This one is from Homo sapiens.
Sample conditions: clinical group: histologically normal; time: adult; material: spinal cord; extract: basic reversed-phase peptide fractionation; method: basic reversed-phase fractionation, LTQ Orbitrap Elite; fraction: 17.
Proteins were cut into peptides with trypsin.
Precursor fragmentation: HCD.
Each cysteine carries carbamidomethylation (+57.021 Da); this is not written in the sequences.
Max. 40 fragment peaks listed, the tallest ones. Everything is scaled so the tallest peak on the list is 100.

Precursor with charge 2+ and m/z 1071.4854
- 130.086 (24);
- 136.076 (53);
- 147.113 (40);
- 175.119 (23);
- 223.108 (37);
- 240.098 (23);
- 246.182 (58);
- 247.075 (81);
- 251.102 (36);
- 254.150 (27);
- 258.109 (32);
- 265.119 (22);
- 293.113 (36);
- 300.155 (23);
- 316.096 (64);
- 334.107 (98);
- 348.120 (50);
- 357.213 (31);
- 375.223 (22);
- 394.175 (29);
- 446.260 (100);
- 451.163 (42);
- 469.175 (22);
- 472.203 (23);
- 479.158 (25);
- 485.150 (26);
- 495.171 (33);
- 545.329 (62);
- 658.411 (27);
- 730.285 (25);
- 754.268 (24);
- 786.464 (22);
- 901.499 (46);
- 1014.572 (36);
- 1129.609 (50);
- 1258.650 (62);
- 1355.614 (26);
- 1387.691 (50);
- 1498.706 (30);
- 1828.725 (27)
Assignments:
m/z 130.086: y1-17
m/z 136.076: Imm-Y
m/z 147.113: y1
m/z 223.108: int SY-28
m/z 240.098: int EQ-18
m/z 246.182: y2
m/z 247.075: b2
m/z 251.102: int SY
m/z 258.109: int EQ
m/z 265.119: int YE-28
m/z 293.113: int YE
m/z 300.155: int VAE
m/z 316.096: b3-18
m/z 334.107: b3
m/z 357.213: y3-18
m/z 375.223: y3
m/z 446.260: y4
m/z 472.203: int DIDQ
m/z 479.158: b4-18
m/z 495.171: int DSYE
m/z 545.329: y5
m/z 658.411: y6
m/z 754.268: b6
m/z 786.464: y7
m/z 901.499: y8
m/z 1014.572: y9
m/z 1129.609: y10
m/z 1258.650: y11
m/z 1387.691: y12
m/z 1498.706: y13-17
Hits:
1. MDSYEQEEDIDQIVAEVK picked at isotope +1 [0.90]
Modifications: none | Matched intensity: 81% | Bond coverage: 14 of 17 | Measured neutral mass: 2140.956 Da (M+1 peak)